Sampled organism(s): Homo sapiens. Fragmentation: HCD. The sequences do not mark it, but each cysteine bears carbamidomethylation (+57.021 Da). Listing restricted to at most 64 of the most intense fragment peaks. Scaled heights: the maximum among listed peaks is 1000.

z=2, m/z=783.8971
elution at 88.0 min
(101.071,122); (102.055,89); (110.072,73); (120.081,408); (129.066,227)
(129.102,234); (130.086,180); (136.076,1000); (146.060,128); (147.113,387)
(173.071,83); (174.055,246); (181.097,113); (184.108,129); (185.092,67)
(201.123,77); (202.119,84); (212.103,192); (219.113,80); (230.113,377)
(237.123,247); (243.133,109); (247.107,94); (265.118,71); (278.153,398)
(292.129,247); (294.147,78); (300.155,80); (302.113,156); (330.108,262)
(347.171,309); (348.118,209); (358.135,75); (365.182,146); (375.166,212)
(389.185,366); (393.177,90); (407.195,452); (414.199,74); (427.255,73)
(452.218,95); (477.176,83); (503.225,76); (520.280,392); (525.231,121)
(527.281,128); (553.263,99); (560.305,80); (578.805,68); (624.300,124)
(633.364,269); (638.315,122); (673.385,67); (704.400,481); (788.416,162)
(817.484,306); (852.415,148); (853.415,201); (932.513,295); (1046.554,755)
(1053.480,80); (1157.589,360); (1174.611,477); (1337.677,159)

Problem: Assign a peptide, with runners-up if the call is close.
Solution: AGTYQNDIALIEMK (99%)

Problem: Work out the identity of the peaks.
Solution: 101.071 a(2), 102.055 immonium E, 129.066 b(2), 129.102 y(1)-H2O, 130.086 y(1)-NH3, 136.076 immonium Y, 147.113 y(1), 202.119 a(3), 212.103 b(3)-H2O, 230.113 b(3), 237.123 internal TY-CO, 243.133 internal IE, 247.107 internal TY-H2O, 265.118 internal TY, 278.153 y(2), 292.129 internal YQ, 300.155 internal DIA, 358.135 internal QND, 365.182 a(4), 375.166 b(4)-H2O, 389.185 y(3)-H2O, 393.177 b(4), 407.195 y(3), 414.199 internal NDIA, 427.255 internal ALIE, 503.225 b(5)-H2O, 520.280 y(4), 578.805 y(10)-H2O^2, 633.364 y(5), 704.400 y(6), 817.484 y(7), 932.513 y(8), 1046.554 y(9), 1157.589 y(10)-NH3, 1174.611 y(10), 1337.677 y(11)

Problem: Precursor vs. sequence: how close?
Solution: The calculated m/z is 783.8952, so the error is +2.4 ppm.

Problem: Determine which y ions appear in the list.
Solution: y1, y2, y3, y4, y5, y6, y7, y8, y9, y10 and y11.